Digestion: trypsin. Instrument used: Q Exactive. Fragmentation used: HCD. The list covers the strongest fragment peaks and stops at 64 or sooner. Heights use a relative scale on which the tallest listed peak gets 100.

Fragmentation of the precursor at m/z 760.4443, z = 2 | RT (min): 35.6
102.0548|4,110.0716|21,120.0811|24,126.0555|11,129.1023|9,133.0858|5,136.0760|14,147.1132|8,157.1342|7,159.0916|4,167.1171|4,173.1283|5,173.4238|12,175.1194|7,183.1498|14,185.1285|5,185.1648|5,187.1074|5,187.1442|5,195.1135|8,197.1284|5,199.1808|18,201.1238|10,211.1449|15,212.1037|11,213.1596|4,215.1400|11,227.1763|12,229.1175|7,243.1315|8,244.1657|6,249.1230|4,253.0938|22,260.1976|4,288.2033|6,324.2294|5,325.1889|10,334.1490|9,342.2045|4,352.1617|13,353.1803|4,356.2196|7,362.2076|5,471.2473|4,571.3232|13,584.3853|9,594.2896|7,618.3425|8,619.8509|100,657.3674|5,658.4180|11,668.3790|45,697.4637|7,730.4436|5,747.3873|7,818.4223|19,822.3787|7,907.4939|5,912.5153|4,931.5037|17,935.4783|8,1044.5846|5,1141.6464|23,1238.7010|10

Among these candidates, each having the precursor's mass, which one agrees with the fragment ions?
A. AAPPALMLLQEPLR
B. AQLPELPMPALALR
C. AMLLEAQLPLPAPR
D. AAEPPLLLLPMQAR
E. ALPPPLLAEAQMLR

E, i.e. ALPPPLLAEAQMLR.

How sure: fairly high
Marked peaks: 175.1194 = y_1, 288.2033 = y_2, 618.3425 = y_5, 747.3873 = y_6, 818.4223 = y_7, 931.5037 = y_8, 1044.5846 = y_9, 1141.6464 = y_10, 571.3232 = y_10++, 1238.7010 = y_11, 619.8509 = y_11++, 668.3790 = y_12++, 185.1285 = b_2, 167.1171 = b_2-H2O, 157.1342 = a_2, 324.2294 = internal PLL, 102.0548 = E immonium